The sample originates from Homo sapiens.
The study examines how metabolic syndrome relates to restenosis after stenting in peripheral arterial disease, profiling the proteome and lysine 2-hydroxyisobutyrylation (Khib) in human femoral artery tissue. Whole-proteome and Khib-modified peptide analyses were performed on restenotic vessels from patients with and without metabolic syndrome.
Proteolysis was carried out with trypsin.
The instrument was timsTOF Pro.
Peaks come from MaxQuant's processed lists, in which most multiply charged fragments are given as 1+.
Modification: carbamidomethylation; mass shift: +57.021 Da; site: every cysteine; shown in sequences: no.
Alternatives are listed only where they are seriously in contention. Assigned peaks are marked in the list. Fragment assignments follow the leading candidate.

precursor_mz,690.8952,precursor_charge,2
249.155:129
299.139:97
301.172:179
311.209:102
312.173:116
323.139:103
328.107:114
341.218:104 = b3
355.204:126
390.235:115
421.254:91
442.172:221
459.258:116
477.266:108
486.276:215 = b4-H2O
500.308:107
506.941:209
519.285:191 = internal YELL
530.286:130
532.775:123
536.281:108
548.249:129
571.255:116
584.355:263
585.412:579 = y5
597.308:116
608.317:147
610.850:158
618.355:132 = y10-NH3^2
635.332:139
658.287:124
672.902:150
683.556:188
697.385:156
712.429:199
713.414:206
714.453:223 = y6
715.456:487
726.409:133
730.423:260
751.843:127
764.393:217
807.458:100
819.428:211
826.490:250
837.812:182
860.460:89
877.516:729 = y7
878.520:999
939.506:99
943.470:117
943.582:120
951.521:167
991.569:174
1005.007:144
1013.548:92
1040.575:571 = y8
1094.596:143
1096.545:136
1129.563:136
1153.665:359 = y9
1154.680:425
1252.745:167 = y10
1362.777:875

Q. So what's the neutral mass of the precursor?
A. Result 1379.776 Da; calc: (m/z − 1.00728) × 2.

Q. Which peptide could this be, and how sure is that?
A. QVLYYELLAIR
Conf.: near certain, 99%

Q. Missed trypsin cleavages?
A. Missed sites: 0.